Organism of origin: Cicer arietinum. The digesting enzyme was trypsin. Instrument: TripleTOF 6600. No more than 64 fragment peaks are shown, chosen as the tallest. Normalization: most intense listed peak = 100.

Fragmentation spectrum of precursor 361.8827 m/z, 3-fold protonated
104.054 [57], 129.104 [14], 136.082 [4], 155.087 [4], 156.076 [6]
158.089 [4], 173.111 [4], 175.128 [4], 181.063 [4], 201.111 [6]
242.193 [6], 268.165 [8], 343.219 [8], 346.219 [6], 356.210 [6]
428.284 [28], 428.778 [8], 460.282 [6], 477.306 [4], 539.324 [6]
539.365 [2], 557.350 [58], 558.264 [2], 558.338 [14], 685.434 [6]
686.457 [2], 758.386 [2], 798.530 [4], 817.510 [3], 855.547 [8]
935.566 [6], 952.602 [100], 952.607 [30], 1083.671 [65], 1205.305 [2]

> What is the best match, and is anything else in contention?
MPGIKPTALR (0.99)

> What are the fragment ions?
{"104.054": "immonium M", "158.089": "y1-NH3", "201.111": "a2", "268.165": "PGI internal", "343.219": "y6++", "356.210": "precursor-NH3+++", "428.284": "y8++", "460.282": "y4", "539.324": "y5-H2O", "557.350": "y5", "685.434": "y6", "798.530": "y7", "855.547": "y8", "935.566": "y9-NH3", "952.602": "y9"}